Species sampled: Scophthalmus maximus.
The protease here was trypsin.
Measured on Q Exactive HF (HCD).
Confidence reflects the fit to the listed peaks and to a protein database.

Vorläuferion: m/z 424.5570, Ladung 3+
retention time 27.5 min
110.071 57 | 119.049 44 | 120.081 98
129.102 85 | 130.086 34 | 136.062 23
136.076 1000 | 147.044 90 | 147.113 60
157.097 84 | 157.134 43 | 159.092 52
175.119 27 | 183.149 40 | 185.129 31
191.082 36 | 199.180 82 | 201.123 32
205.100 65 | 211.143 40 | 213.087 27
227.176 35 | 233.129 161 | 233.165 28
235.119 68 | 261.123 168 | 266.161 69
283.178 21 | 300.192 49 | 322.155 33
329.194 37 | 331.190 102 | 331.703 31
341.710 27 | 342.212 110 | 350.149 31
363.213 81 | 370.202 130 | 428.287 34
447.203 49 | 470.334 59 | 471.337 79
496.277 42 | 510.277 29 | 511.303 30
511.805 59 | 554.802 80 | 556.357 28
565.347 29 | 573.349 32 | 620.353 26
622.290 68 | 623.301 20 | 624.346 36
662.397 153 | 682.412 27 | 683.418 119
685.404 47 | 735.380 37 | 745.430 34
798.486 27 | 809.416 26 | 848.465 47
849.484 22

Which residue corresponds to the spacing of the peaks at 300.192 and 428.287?
Difference 128.095, in line with lysine (K) (residue mass 128.095).

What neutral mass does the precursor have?
It comes to 1270.649 Da, via (m/z − 1.00728) × 3.

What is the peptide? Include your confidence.
YPYWPHKPIA - 0.99

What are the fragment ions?
Imm-H: 110.07
Imm-Y: 136.08
Imm-W: 159.09
int. PI-CO: 183.15
y2-H2O: 185.13
int. PI: 211.14
a2: 233.13
int. PH: 235.12
b2: 261.12
int. HK: 266.16
y5++: 283.18
y3: 300.19
int. YW-CO: 322.16
y6++: 331.70
int. YW: 350.15
int. PHK: 363.21
y9+++: 370.20
y4: 428.29
int. PYW: 447.20
y9++: 554.80
y5: 565.35
int. PHKPI: 573.35
y6: 662.40